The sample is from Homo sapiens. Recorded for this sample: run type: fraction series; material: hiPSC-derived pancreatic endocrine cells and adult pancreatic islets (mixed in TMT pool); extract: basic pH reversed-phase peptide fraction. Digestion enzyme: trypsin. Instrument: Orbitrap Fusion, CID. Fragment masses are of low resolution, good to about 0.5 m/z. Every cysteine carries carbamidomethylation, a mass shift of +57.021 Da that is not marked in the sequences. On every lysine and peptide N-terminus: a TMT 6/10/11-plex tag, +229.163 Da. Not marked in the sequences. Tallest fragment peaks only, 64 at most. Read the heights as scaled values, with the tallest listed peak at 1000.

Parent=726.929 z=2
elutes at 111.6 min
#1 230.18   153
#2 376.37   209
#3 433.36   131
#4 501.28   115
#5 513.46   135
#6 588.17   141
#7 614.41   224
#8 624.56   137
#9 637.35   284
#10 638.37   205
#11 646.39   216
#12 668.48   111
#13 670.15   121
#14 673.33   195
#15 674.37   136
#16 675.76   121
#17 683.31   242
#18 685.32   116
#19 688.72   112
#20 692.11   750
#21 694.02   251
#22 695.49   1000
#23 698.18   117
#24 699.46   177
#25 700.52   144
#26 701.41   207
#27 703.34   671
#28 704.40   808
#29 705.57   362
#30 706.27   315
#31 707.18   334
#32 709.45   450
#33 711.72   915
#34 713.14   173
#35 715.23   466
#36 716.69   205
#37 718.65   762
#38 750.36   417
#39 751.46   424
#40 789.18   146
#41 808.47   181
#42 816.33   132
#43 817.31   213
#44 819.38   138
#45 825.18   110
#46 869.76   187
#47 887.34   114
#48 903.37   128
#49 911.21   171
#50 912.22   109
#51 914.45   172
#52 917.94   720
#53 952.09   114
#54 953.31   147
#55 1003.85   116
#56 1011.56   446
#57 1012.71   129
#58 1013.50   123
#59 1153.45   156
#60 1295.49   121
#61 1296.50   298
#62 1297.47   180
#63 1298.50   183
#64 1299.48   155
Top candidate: ASLSDIGFGK
Estimated confidence: 90%
Alternative assignments: n/a
Elemental formula: C60[13C]8H111N13[15N]2O19; Monoisotopic mass: 1451.8390 Da; Matched intensity: 13%; From protein: Cyclin-dependent kinase 18 (CDK18, Q07002); Taxon: Homo sapiens; Precursor neutral mass: 1451.843 Da
Assignments:
| m/z | ion |
|---|---|
| 376.37 | y1 |
| 433.36 | y2 |
| 501.28 | b3 |
| 588.17 | b4 |
| 637.35 | y4 |
| 685.32 | b5-H2O |
| 703.34 | b5 |
| 750.36 | y5 |
| 816.33 | b6 |